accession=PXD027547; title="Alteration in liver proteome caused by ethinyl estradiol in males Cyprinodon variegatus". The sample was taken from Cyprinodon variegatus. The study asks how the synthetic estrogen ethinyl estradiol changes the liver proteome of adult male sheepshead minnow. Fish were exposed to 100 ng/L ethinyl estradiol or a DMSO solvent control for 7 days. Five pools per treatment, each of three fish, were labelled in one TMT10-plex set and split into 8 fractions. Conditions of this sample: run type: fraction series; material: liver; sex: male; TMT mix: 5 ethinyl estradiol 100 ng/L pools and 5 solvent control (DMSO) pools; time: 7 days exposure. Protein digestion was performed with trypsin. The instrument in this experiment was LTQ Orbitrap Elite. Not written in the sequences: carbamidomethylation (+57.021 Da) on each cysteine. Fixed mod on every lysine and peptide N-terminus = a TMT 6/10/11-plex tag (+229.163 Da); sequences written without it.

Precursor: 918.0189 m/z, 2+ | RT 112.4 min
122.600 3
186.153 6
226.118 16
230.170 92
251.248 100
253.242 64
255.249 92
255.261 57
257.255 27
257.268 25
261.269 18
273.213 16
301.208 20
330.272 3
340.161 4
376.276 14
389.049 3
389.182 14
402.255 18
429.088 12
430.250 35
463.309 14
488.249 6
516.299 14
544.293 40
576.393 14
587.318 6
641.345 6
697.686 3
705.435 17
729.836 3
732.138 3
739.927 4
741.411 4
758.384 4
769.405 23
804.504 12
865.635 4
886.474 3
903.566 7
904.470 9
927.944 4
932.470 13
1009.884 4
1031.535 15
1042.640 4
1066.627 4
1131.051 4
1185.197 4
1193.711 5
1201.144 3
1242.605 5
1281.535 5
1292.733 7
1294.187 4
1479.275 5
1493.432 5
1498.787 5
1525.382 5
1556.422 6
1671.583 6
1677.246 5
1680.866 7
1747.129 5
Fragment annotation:
230.17: cleaved tag
273.21: a1
301.21: b1
340.16: NPQ internal
376.28: y1
389.18: PQY internal
402.26: a2
430.25: b2
463.31: y2
488.25: PQYV internal
516.30: a3
544.29: b3
576.39: y3
587.32: PQYVV internal
641.35: b4
705.44: y4
741.41: a5
769.41: b5
804.50: y5
903.57: y6
904.47: a6
932.47: b6
1031.54: b7
1066.63: y7
Possible peptides:
1) AENPQYVVELSK | 99%
Mods: only the fixed ones; Elemental formula: C77[13C]8H137N17[15N]2O25; Monoisotopic mass: 1834.0242 Da; Mass error: -0.5 ppm; Share of listed intensity explained: 43%; Cleavages seen: 11 of 11